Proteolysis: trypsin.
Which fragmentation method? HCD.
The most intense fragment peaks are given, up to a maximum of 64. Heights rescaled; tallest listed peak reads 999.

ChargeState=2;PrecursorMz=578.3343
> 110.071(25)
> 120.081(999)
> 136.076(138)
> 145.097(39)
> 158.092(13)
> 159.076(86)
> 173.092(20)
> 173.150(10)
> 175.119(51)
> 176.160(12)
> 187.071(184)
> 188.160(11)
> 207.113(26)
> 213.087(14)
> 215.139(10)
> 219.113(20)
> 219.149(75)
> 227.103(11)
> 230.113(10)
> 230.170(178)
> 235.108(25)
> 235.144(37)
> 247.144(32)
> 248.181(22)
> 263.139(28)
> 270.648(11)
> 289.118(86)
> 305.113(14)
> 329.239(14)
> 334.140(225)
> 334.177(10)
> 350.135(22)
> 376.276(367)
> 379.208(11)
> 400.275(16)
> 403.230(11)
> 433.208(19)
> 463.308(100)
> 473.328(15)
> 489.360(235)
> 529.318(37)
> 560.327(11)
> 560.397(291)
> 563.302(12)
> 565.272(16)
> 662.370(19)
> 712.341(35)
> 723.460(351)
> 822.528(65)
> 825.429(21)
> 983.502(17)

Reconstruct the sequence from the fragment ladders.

Given a precursor m/z of 578.3343 and a charge of 2+, the neutral mass equals 1154.654 Da.

y series | from C-terminus | start H2O + H+ (19.018):
y1 376.276: +357.258 = K(+229.16)
y2 489.360: +113.084 = L/I
y3 560.397: +71.037 = A
y4 723.460: +163.063 = Y
y5 822.528: +99.068 = V
MH+ minus the last y ion: 333.13 = a gap that fits F + W, or M(+15.99) + W (order open)

Start at 1.007 (a proton) and follow the b series from the N-terminus:
b ion 187.071: +186.064 = a gap that fits W, or A + D, or E + G (order open)
b ion 334.140: +147.069 = F
b ion 433.208: +99.068 = V

Together the steps give [186.064 Da]FVYALK[+229.1629], with each open stretch written as its mass. Any L could be I.

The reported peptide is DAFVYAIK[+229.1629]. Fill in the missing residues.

186.064 Da is DA, whose residues add up to 186.064.
The whole peptide comes to 1154.654 Da, against 1154.654 measured.

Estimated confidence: confident, 99%
Peak identities: 376.276 -> y1; 489.360 -> y2; 560.397 -> y3; 723.460 -> y4; 822.528 -> y5; 187.071 -> b2; 334.140 -> b3; 433.208 -> b4; 159.076 -> a2; 207.113 -> internal-YA-CO; 219.113 -> internal-AF; 219.149 -> internal-FV-CO; 235.108 -> internal-YA; 235.144 -> internal-VY-CO; 247.144 -> internal-FV; 263.139 -> internal-VY; 334.177 -> internal-VYA; 120.081 -> immonium F; 136.076 -> immonium Y; 230.170 -> cleaved tag